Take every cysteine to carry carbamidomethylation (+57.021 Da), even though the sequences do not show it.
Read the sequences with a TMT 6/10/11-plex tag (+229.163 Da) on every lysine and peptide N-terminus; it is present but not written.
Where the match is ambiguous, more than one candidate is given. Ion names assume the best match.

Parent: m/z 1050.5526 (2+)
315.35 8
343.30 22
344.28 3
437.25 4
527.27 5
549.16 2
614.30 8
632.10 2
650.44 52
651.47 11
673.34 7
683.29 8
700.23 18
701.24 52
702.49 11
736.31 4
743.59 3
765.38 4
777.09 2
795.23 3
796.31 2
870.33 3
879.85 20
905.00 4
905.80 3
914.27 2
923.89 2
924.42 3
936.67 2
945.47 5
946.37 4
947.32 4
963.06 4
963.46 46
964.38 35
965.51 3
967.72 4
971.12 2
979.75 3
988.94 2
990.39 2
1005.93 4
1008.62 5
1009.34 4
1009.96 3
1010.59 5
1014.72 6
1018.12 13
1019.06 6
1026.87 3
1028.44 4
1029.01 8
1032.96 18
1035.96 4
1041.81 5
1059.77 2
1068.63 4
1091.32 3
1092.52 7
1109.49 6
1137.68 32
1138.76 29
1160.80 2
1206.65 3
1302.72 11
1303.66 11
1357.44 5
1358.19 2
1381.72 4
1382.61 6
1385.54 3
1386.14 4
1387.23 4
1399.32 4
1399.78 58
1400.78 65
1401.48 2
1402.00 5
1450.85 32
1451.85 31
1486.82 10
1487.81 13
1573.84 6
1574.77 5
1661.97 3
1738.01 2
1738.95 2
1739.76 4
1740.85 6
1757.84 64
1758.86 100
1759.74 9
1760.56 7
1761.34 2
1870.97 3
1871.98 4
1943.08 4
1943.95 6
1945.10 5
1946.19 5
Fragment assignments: y17 = 1757.84 | y13 = 1399.78 | y6 = 650.44 | y9 = 963.46 | y9 isotope = 964.38 | b9 = 1137.68 | b12 = 1450.85 | b12 isotope = 1451.85 | b9 isotope = 1138.76 | b1 = 343.30 | y17++ = 879.85 | y13++ = 700.23 | y6 isotope = 651.47 | y12 = 1302.72 | y14 = 1486.82 | a1 = 315.35 | b4 = 614.30 | y10 = 1092.52 | y17-NH3 = 1740.85 | y15 = 1573.84 | y9-H2O = 945.47 | b8 = 1008.62 | b3 = 527.27 | y15 isotope = 1574.77 | y13-H2O = 1381.72 | y7 = 765.38 | y9-H2O isotope = 946.37 | b15 isotope = 1738.95 | b15 = 1738.01
Potential peptides: {"LPSSSPPLEPTDTSVTSR": "99%"}
Precursor error: -2.0 ppm | Intensity explained: 51% | Bonds covered: 10 of 17 | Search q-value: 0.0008 | Residues whose order the peaks leave open: P2-S3, P7-L8, P10-T11, T13-V15, T16-R18

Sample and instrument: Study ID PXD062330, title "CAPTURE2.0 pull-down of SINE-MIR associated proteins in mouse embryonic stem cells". Sampled organism(s): Mus musculus. Experimental condition: strain: embryonic stem cells; material: cells; extract: CAPTURE2.0 biotin pull-down (biotinylated dCas9 with MIR-targeting sgRNAs). Digestion: trypsin. Fragmentation: CID; instrument: Orbitrap Eclipse. MS2 resolution: low (0.5 m/z tolerance).